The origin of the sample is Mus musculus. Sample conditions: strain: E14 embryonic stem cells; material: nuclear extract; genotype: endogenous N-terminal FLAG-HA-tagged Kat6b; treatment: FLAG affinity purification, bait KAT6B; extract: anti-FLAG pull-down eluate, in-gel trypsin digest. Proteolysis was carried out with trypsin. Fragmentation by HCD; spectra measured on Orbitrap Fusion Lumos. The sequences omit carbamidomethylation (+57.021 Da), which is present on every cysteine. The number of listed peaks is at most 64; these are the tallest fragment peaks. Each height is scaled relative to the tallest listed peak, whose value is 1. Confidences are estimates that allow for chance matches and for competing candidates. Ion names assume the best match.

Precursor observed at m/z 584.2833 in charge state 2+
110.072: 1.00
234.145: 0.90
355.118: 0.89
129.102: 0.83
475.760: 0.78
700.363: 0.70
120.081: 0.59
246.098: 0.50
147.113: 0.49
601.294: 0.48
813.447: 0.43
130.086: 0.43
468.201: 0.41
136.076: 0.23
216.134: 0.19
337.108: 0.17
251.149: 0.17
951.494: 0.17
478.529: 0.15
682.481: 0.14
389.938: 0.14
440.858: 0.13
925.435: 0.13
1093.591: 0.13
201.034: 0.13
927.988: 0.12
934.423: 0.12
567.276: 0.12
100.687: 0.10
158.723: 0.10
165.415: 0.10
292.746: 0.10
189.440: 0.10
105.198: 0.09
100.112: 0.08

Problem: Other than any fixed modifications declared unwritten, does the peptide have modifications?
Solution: None to report.

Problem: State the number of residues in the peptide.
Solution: Residues: 10.

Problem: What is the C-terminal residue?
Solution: K, that is, lysine.

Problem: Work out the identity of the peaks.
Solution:
* 147.113 = y1
* 234.145 = y2
* 601.294 = y5
* 700.363 = y6
* 813.447 = y7
* 475.760 = y8++
* 355.118 = b3
* 468.201 = b4
* 567.276 = b5
* 934.423 = b8
* 129.102 = y1-H2O
* 130.086 = y1-NH3
* 216.134 = y2-H2O
* 337.108 = b3-H2O
* 251.149 = internal HL
* 110.072 = imm(H)
* 120.081 = imm(F)
* 136.076 = imm(Y)

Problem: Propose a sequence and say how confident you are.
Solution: GCHLVGYFSK, probability 99%

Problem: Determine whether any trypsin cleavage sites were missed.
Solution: Missed sites: 0.

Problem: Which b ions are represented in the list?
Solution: b3, b4, b5 and b8.

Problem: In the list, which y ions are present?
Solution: y1, y2, y5, y6, y7 and y8.

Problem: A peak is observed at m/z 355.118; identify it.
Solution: mz=355.118; ion=b3; description=the first 3 residues (GCH), charge 1+